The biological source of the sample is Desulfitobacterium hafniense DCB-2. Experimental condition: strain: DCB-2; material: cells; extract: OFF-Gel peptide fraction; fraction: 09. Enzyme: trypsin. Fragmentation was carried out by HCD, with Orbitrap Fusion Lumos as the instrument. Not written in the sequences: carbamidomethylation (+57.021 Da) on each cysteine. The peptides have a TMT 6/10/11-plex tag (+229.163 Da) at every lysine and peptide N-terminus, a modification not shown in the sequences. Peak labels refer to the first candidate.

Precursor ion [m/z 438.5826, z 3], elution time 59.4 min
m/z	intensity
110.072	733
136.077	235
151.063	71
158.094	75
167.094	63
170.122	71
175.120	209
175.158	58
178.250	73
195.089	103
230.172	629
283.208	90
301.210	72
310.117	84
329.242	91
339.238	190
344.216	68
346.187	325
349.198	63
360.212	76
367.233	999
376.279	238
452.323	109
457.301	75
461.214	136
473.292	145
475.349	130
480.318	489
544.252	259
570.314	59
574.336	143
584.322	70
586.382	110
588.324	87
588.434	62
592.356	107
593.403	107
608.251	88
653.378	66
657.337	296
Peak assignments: {"immonium H": 110.072, "y1-NH3": 158.094, "y1": 175.120, "intact tag": 230.172, "a1": 339.238, "y3": 346.187, "b1": 367.233, "a2": 452.323, "y4": 461.214, "b2": 480.318, "y5-CH4SO": 544.252, "b8++": 570.314, "b3": 593.403, "y5": 608.251, "y6-CH4SO": 657.337}
Candidates, best first:
* HIILM[Oxidation]DNGR - almost certain, 99%
PTMs: oxidation on M5
Mass error: +10.3 ppm
Bonds covered: 7 of 8
Protein match: 4Fe-4S ferredoxin-type domain-containing protein (Dhaf_3083, B8G045)
Location: 288-296
Taxon: Desulfitobacterium hafniense
Observed mass: 1312.726 Da
Termini: one end was not made by the enzyme
Residues the ladder does not order: N7-G8